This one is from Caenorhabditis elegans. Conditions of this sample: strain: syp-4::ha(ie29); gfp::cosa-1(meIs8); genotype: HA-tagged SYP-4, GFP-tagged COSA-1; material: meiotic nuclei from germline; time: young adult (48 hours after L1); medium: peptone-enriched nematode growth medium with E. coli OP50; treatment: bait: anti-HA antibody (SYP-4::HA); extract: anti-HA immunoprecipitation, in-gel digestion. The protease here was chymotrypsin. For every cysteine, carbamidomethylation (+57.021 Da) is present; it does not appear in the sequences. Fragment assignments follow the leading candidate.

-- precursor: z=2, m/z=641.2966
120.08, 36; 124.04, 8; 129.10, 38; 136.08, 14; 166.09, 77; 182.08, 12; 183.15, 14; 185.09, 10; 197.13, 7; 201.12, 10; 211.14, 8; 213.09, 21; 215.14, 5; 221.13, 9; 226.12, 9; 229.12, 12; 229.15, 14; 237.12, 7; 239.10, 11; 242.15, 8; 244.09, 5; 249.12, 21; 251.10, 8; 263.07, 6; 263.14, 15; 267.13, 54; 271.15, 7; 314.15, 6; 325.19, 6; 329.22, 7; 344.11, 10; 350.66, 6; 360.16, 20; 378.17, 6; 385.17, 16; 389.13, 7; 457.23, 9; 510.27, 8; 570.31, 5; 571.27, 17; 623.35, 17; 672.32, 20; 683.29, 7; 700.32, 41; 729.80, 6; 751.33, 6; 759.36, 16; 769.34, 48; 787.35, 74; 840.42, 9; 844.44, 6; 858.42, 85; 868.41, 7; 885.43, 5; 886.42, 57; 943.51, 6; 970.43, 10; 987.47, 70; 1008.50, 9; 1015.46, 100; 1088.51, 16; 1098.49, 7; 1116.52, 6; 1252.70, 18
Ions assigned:
  166.09 y1 +F
  267.13 y2 +T
  271.15 b2 +RN
  457.23 b3 +W
  571.27 b4 +N
  700.32 b5 +E
  350.66 b5++
  787.35 b6 +S
  886.42 b7 +V
  1015.46 b8 +E
  1116.52 b9 +T
  249.12 y2-H2O
  378.17 y3-H2O
  683.29 b5-NH3
  769.34 b6-H2O
  385.17 b6-H2O++
  868.41 b7-H2O
  1098.49 b9-H2O
  672.32 a5
  759.36 a6
  858.42 a7
  987.47 a8
  1088.51 a9
  201.12 internal-VE-CO
  229.12 internal-VE
  244.09 internal-NE
  120.08 immonium F
Matches:
  RNWNESVETF, probability 0.99
Mods: none | Chemical formula: C56H80N16O19 | Monoisotopic mass: 1280.5786 Da | Precursor error: +0.1 ppm | Share of listed intensity explained: 68% | Backbone bonds with an ion: 8 of 9 | Residues the ladder does not order: R1-N2